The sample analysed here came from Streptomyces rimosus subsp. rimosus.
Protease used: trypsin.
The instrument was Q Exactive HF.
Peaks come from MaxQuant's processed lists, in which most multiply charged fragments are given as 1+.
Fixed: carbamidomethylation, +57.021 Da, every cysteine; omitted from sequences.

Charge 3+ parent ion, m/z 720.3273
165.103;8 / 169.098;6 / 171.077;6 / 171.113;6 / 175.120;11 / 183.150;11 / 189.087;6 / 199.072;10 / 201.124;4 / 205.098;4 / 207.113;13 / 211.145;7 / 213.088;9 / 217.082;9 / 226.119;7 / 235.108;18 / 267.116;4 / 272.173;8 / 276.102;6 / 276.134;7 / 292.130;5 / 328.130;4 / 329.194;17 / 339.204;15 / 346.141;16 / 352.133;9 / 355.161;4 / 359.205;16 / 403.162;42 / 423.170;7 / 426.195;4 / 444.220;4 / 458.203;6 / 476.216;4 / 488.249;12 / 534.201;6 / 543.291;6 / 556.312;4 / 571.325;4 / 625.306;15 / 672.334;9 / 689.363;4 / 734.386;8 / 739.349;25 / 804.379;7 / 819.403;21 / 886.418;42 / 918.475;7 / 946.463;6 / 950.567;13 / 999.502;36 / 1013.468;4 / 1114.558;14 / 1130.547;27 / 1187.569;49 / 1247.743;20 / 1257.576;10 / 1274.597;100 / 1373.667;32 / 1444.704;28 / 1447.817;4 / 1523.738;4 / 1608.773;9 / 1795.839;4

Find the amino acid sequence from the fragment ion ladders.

The neutral mass of the precursor (m/z 720.3273, 3+) is 2157.960 Da.

Stepping through the y ions from the C-terminus, beginning from water plus a proton (19.018):
y1 175.120: +156.102 = R
y2 272.173: +97.053 = P
y3 359.205: +87.032 = S
y4 488.249: +129.044 = E
y5 625.306: +137.057 = H
y6 739.349: +114.043 = N
y7 886.418: +147.069 = F
y8 999.502: +113.084 = L/I
y9 1130.547: +131.045 = M
y10 1187.569: +57.022 = G
y11 1274.597: +87.028 = S
y12 1373.667: +99.070 = V
y13 1444.704: +71.037 = A
y 1795.839: +351.135 = an unread stretch
Final y -> MH+: 363.13 = an unread stretch

These steps get as far as {363.13}{351.135}AVSGMLFNHESPR, leaving the gaps open. Mass does not tell L from I, so L stands for either.

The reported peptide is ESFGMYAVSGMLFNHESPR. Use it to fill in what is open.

363.13 Da is ESF, whose residues add up to 363.143.
351.135 Da is GMY, whose residues add up to 351.125.
Its calculated mass is 2157.961 Da, and the precursor gives 2157.960.

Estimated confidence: 99%
Marked peaks:
1274.597: y11+
1187.569: y10+
403.162: b4-H2O+
886.418: y7+
999.502: y8+
1373.667: y12+
1444.704: y13+
1130.547: y9+
739.349: y6+
235.108: SF internal
346.141: b3-H2O+
359.205: y3+
625.306: y5+
207.113: SF-CO internal
488.249: y4+
175.120: y1+
199.072: b2-H2O+
1257.576: y11-NH3+
217.082: b2+
352.133: GMY internal
272.173: y2+
804.379: y14++
423.170: SFGM internal
171.113: AV internal
276.102: SGM internal
189.087: a2+
534.201: b5-H2O+
292.130: SFG internal
205.098: FG internal
1795.839: y16+